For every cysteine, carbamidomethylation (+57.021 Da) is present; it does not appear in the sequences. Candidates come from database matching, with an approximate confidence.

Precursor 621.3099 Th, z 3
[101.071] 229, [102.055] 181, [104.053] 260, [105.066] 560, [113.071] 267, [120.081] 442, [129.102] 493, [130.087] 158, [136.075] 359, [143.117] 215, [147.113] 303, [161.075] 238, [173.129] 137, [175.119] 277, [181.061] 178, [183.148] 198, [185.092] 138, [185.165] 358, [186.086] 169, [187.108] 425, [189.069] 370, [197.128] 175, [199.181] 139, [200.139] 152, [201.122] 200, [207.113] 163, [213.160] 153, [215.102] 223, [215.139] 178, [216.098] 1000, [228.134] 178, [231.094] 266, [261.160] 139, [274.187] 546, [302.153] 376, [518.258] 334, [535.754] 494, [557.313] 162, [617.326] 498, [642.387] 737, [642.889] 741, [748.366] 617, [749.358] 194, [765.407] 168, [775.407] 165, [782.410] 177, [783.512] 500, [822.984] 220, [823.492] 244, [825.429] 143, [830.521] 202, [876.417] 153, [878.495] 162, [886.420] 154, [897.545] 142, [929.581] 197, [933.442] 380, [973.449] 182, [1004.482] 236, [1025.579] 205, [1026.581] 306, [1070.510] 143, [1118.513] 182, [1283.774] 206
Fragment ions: [(101.071, "Imm-Q"), (102.055, "Imm-E"), (104.053, "Imm-M"), (161.075, "a2"), (175.119, "y1"), (189.069, "b2"), (274.187, "y2"), (302.153, "b3"), (518.258, "y4"), (617.326, "y5"), (748.366, "y6"), (876.417, "y7"), (933.442, "y8"), (1004.482, "y9")]
Peptide: GMLVTELNAGQMVEDVR
ID confidence: near certain
Could also be: none in contention
Modified residues: none
Formula: C77H132N22O27S2
Precursor error: +0.3 ppm
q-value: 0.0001

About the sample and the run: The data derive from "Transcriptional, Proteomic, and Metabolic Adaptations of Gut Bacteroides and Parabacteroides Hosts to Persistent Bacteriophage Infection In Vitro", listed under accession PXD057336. Proteolysis was carried out with trypsin. Run on Orbitrap Exploris 480, fragmented with HCD.